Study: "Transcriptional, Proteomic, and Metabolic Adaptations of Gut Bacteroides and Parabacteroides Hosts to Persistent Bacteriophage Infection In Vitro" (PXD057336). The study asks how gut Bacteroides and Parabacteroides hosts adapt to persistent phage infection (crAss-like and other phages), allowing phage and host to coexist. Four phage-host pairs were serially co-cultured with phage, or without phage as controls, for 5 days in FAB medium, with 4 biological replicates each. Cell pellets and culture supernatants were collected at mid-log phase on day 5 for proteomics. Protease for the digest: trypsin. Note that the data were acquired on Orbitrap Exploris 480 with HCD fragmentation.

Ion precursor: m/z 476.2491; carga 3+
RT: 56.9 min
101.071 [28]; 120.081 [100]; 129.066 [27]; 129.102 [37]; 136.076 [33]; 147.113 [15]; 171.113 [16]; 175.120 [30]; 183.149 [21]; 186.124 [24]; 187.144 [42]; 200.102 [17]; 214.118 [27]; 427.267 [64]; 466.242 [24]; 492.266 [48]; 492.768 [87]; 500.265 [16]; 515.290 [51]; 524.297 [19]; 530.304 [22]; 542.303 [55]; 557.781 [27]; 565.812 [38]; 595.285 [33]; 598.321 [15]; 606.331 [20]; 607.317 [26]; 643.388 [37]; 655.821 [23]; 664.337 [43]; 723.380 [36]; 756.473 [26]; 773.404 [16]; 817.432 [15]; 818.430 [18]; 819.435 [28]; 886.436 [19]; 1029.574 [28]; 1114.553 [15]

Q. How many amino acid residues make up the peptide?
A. It contains 12 residues.

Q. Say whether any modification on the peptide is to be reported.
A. Negative.

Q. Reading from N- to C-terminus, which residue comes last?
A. That is arginine (R).

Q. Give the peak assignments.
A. [(136.076, "imm Y"), (175.120, "y1"), (186.124, "a2"), (214.118, "b2"), (466.242, "y4"), (500.265, "y8(2+)"), (557.781, "y9(2+)"), (595.285, "y5"), (607.317, "y10(2+)"), (655.821, "y11-NH3(2+)"), (664.337, "y11(2+)"), (723.380, "y6"), (886.436, "y7"), (1114.553, "y9")]

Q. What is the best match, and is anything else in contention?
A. VNVDLYKEYAGR - high, 99%

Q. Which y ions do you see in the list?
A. y1, y4, y5, y6, y7, y8, y9, y10 and y11.

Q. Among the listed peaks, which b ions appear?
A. b2.

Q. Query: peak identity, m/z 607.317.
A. Peak at m/z 607.317, assigned y10(2+): the last 10 residues (VDLYKEYAGR), charge 2+.

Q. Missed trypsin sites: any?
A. Yes, 1; the enzyme did not cut after K7.